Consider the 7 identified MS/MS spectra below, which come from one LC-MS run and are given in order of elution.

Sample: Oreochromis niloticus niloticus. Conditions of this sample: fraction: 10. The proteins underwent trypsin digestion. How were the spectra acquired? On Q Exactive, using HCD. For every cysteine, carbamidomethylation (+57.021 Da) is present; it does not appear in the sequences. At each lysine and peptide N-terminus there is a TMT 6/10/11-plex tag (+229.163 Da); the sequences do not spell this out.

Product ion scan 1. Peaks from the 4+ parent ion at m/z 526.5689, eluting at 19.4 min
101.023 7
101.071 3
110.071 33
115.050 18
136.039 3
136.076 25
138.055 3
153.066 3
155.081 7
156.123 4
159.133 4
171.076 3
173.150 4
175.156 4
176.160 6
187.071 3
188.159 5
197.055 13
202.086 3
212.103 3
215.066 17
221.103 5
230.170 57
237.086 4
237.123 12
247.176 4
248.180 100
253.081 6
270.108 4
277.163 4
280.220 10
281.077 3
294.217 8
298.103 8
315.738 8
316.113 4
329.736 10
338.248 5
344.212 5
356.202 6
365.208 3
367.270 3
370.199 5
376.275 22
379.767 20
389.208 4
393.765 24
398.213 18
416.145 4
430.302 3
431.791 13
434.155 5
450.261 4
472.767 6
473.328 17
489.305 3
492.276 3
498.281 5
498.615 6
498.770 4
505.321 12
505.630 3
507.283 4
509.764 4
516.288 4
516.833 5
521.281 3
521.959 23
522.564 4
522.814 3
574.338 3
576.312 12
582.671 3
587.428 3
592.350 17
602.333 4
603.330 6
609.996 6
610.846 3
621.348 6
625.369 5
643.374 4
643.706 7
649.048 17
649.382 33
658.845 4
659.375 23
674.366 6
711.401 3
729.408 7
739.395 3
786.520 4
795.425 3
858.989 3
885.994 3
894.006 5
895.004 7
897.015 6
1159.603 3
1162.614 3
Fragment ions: y1+ +K at 376.28, y2++ +K at 367.27, y3++ +E at 431.79, y4++ +D at 489.31, y6++ +NE at 610.85, y7++ +P at 659.38, b1+ +K at 587.43, b1++ at 294.22, b2++ +A at 329.74, b3+ +Q at 786.52, b3++ at 393.77, b7++ at 621.35, y6-NH3++ at 602.33, Imm-Q at 101.07, intact tag at 230.17
Sequence: KAQPNEDEKK (very likely, 90%)
Bonds covered: 8 of 9
Observed mass: 2102.246 Da
Residues whose order the peaks leave open: N5-E6

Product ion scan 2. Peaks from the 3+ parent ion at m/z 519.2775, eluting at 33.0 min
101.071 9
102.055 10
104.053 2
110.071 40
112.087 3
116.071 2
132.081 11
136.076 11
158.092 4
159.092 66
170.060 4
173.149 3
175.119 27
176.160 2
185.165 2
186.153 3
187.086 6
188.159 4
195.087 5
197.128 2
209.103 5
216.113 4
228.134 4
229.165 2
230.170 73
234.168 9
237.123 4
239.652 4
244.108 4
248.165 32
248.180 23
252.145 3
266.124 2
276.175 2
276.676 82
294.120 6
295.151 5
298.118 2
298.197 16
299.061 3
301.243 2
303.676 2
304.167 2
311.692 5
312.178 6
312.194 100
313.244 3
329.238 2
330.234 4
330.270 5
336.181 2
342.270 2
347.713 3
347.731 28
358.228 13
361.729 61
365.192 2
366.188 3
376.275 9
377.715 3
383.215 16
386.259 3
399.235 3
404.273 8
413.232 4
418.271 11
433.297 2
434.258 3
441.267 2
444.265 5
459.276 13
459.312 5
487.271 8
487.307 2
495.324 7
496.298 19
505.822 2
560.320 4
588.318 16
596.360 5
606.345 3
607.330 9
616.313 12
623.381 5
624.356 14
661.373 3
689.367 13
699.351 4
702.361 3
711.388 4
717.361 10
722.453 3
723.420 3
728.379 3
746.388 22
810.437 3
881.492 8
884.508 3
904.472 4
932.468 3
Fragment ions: y1+ +R at 175.12, y2+ +H at 312.18, y3+ +A at 383.22, y4+ +L at 496.30, y5+ +Q at 624.36, y6+ +W at 810.44, b1+ +Q at 358.23, b2+ +T at 459.28, b3+ +E at 588.32, b4+ +T at 689.37, b5+ +G at 746.39, b6+ +W at 932.47, y1-NH3+ at 158.09, y2-NH3+ at 295.15, y3-NH3+ at 366.19, y5-NH3+ at 607.33, y5-NH3++ at 304.17, b2-H2O+ at 441.27, b5-H2O+ at 728.38, a1+ at 330.23, a3+ at 560.32, a4+ at 661.37, a6+ at 904.47, Imm-Q at 101.07, Imm-E at 102.06, Imm-H at 110.07, Imm-R-NH3 at 112.09, Imm-W at 159.09, intact tag at 230.17
Sequence: QTETGWQLAHR (near certain, 99%)
Bonds covered: 10 of 10
Observed mass: 1554.811 Da
Residues whose order the peaks leave open: none

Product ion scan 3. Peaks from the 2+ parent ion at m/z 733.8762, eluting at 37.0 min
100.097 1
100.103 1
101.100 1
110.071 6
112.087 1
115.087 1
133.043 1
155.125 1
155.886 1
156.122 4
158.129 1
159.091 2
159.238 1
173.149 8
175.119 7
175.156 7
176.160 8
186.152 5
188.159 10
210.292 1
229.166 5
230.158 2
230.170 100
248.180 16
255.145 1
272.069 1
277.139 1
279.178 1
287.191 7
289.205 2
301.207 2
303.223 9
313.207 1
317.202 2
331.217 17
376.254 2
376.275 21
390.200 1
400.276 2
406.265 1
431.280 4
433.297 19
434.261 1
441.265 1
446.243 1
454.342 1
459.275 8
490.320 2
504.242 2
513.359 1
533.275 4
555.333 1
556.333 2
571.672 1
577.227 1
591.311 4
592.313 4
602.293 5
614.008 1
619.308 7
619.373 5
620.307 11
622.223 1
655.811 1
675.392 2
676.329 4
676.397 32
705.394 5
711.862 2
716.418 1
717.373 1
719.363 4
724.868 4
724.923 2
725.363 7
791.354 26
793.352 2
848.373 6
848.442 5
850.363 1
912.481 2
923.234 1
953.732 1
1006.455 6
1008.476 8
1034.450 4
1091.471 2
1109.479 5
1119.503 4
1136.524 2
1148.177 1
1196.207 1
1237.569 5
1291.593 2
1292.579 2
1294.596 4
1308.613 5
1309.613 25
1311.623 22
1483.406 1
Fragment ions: y1+ +K at 376.28, y2+ +G at 433.30, y3+ +W at 619.37, y4+ +G at 676.40, y6+ +GD at 848.44, y7+ +C at 1008.48, y8+ +Q at 1136.52, b1+ +T at 331.22, b2+ +Q at 459.28, b3+ +C at 619.31, b4+ +G at 676.33, b5+ +D at 791.35, b6+ +G at 848.37, b7+ +W at 1034.45, b8+ +G at 1091.47, y8-NH3+ at 1119.50, b2-H2O+ at 441.27, a1+ at 303.22, a2+ at 431.28, a3+ at 591.31, a7+ at 1006.46, p-H2O++ at 724.87, p-NH3++ at 725.36, Imm-C(cam) at 133.04, Imm-W at 159.09, intact tag at 230.17
Sequence: TQCGDGWGK (near certain, 99%)
Bonds covered: 8 of 8
Observed mass: 1465.738 Da
Residues whose order the peaks leave open: none

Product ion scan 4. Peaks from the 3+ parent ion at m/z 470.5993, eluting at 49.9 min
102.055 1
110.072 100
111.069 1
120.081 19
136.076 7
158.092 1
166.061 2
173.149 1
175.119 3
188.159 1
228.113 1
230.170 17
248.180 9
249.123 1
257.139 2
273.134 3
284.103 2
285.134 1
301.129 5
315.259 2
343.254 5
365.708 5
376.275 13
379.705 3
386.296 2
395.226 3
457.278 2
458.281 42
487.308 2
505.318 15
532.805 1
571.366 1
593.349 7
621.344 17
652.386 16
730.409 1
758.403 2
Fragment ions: y1+ +K at 376.28, y2+ +E at 505.32, y3+ +F at 652.39, y4++ +H at 395.23, b1+ +L at 343.25, b2+ +D at 458.28, b3+ +Y at 621.34, b4+ +H at 758.40, b4++ at 379.71, y2-H2O+ at 487.31, a1+ at 315.26, a3+ at 593.35, a4+ at 730.41, internal-HF-CO at 257.14, internal-YH-CO at 273.13, internal-HF at 285.13, internal-YH at 301.13, Imm-E at 102.06, Imm-H at 110.07, Imm-F at 120.08, Imm-Y at 136.08, intact tag at 230.17
Sequence: LDYHFEK (near certain, 99%)
Bonds covered: 6 of 6
Observed mass: 1408.776 Da
Residues whose order the peaks leave open: none

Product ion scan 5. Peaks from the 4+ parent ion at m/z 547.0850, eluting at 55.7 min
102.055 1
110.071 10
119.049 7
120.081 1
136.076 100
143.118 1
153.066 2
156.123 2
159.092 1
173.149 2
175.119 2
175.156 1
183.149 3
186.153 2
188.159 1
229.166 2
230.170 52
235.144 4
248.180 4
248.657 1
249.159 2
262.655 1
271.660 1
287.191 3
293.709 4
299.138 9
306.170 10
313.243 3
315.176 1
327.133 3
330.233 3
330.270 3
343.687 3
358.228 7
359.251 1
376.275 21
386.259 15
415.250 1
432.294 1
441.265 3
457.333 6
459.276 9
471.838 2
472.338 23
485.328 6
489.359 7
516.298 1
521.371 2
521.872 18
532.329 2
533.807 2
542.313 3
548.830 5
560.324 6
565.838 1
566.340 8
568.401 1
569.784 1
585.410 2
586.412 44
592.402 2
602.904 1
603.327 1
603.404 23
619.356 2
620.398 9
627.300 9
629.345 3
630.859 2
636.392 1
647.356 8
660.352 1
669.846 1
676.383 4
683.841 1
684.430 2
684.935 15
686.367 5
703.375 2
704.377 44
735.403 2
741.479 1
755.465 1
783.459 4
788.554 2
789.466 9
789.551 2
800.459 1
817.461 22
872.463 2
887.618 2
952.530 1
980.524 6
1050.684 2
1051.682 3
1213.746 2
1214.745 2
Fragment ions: y1+ +K at 376.28, y2+ +L at 489.36, y3+ +P at 586.41, y3++ at 293.71, y4++ +K at 472.34, y5++ +V at 521.87, y6++ +Y at 603.40, y7++ +Y at 684.94, y8++ +L at 741.48, b1+ +G at 287.19, b2+ +A at 358.23, b3+ +T at 459.28, b4+ +T at 560.32, b5+ +S at 647.36, b6+ +G at 704.38, b7+ +L at 817.46, b8+ +Y at 980.52, b11++ +YVK at 800.46, y1-NH3+ at 359.25, y3-H2O+ at 568.40, b3-H2O+ at 441.27, b4-H2O+ at 542.31, b5-H2O+ at 629.35, b6-H2O+ at 686.37, a2+ at 330.23, a4+ at 532.33, a5+ at 619.36, a6+ at 676.38, a7+ at 789.47, a8+ at 952.53, internal-YY-CO at 299.14, internal-YY at 327.13, internal-VK at 457.33, internal-YVK at 620.40, internal-YYVK at 783.46, Imm-Y at 136.08, intact tag at 230.17
Sequence: GATTSGLYYVKPLK (near certain, 99%)
Bonds covered: 13 of 13
Observed mass: 2184.311 Da
Residues whose order the peaks leave open: none

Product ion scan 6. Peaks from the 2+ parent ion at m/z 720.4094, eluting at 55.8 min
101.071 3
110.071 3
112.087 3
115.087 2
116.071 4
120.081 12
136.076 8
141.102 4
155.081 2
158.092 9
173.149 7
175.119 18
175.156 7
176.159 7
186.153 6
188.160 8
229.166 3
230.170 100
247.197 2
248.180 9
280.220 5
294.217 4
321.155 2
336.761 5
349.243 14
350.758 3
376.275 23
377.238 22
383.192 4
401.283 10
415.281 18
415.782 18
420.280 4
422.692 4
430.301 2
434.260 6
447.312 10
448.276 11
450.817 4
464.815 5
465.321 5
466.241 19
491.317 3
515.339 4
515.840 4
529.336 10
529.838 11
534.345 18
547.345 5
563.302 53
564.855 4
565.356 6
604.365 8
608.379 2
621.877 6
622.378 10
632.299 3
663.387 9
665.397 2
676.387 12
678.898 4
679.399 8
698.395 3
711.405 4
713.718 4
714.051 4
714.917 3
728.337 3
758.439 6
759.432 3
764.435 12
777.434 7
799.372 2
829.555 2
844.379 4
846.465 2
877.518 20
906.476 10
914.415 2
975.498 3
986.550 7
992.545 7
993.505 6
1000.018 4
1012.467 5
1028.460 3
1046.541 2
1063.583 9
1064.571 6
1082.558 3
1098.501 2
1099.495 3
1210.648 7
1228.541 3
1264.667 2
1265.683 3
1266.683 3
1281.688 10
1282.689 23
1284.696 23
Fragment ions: y1+ +K at 376.28, y2+ +A at 447.31, y3+ +S at 534.35, y4+ +E at 663.39, y5+ +T at 764.44, y6+ +L at 877.52, y7+ +D at 992.55, y8+ +A at 1063.58, b1+ +F at 377.24, b2+ +A at 448.28, b3+ +D at 563.30, b4+ +L at 676.39, b5+ +T at 777.43, b6+ +E at 906.48, b7+ +S at 993.51, b7-H2O+ at 975.50, b8-H2O+ at 1046.54, a1+ at 349.24, a2+ at 420.28, p-H2O++ at 711.41, Imm-F at 120.08, intact tag at 230.17
Sequence: FADLTESAK (near certain, 99%)
Bonds covered: 8 of 8
Observed mass: 1438.804 Da
Residues whose order the peaks leave open: none

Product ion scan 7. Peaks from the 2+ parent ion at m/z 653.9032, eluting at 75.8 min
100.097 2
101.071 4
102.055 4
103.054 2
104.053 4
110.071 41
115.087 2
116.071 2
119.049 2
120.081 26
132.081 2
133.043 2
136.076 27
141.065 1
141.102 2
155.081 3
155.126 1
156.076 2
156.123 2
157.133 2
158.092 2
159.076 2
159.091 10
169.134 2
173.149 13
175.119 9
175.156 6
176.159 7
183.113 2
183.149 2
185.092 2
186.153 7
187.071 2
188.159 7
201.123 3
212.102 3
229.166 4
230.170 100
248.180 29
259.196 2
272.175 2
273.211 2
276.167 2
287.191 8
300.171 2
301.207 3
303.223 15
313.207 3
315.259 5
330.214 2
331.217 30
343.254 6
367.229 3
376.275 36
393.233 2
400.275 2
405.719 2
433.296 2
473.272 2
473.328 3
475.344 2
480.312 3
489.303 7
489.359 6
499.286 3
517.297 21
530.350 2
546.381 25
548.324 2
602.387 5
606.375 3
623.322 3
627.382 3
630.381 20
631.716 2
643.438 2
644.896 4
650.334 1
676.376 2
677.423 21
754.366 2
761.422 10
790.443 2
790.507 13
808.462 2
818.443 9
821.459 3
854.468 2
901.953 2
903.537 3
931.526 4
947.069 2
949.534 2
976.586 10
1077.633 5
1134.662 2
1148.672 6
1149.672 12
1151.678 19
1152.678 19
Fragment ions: y1+ +K at 376.28, y2+ +L at 489.36, y3+ +G at 546.38, y4+ +M at 677.42, y5+ +L at 790.51, y6+ +W at 976.59, b1+ +T at 331.22, b2+ +W at 517.30, b3+ +L at 630.38, b4+ +M at 761.42, b5+ +G at 818.44, b6+ +L at 931.53, b2-H2O+ at 499.29, a1+ at 303.22, a2+ at 489.30, a3+ at 602.39, a5+ at 790.44, a6+ at 903.54, p-H2O++ at 644.90, Imm-M at 104.05, Imm-W at 159.09, intact tag at 230.17
Sequence: TWLMGLK (near certain, 99%)
Bonds covered: 6 of 6
Observed mass: 1305.792 Da
Residues whose order the peaks leave open: none